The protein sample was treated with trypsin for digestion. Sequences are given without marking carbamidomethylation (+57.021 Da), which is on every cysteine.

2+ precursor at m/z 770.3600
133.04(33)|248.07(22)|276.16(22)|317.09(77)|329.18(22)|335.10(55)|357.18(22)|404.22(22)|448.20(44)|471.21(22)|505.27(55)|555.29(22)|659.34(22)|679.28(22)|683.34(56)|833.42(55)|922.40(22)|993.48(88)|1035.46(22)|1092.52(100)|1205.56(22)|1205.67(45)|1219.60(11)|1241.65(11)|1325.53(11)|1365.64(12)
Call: SSCIVCNTLTQEK (confidence 99%)
Mods: only the fixed ones
Matched intensity: 76%
Bond coverage: 9 of 12
Precursor neutral mass: 1538.705 Da
Order not fixed by the main ion series: N7-T8, E12-K13
Fragment ions: 248.07 = int SC, 276.16 = y_2, 317.09 = b_3-H2O, 335.10 = b_3, 404.22 = y_3, 448.20 = b_4, 505.27 = y_4, 683.34 = y_11++, 833.42 = y_7, 922.40 = b_8, 993.48 = y_8, 1035.46 = b_9, 1092.52 = y_9, 1205.67 = y_10, 1365.64 = y_11